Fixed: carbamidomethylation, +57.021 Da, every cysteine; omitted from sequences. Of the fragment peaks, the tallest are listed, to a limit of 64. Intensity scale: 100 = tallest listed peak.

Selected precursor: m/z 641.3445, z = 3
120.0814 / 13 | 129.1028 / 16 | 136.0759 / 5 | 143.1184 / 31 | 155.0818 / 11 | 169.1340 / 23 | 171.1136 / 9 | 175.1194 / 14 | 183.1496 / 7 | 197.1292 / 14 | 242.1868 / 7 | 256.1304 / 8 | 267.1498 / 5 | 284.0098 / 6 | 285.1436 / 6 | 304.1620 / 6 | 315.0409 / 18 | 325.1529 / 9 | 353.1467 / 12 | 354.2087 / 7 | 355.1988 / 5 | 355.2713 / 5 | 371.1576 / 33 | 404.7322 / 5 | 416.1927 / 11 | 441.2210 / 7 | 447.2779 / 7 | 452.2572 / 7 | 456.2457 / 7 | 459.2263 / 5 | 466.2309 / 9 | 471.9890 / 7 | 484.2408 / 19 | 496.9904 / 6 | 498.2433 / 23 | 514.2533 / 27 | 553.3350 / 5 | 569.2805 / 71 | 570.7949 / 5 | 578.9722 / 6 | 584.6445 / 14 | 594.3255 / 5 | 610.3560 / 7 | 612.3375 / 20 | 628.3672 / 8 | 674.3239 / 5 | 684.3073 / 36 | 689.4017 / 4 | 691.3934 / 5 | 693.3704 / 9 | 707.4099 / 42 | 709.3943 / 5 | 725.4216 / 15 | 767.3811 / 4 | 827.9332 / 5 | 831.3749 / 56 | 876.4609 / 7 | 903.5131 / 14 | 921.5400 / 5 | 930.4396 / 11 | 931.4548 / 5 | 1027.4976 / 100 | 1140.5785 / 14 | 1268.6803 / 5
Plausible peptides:
  AVPGTDLKIPVFDAGHER (99%)
Modifications: none | Calculated monoisotopic mass: 1921.0058 Da | Precursor error: +3.1 ppm | Matched intensity: 69% | Bond coverage: 13 of 17 | Organism: Homo sapiens | Observed mass: 1921.012 Da
Peak annotations: 120.0814 is F immonium, 143.1184 is a(2)+, 155.0818 is internal-PG, 169.1340 is internal-VP-CO, 171.1136 is b(2)+, 175.1194 is y(1)+, 197.1292 is internal-VP, 242.1868 is internal-LK, 256.1304 is internal-PGT, 285.1436 is y(5)++, 304.1620 is y(2)+, 355.1988 is internal-VPGT, 355.2713 is internal-LKI, 371.1576 is internal-PGTD, 416.1927 is y(7)++, 441.2210 is y(3)+, 459.2263 is internal-PVFD, 484.2408 is internal-PGTDL, 498.2433 is y(4)+, 514.2533 is y(9)++, 569.2805 is y(5)+, 570.7949 is y(10)++, 584.6445 is y(16)+++, 612.3375 is internal-PGTDLK, 684.3073 is y(6)+, 827.9332 is y(15)++, 831.3749 is y(7)+, 876.4609 is y(16)++, 930.4396 is y(8)+, 1027.4976 is y(9)+, 1140.5785 is y(10)+, 1268.6803 is y(11)+

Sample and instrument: The sample was taken from Homo sapiens. The peptides result from digestion with trypsin. The method of fragmentation was HCD.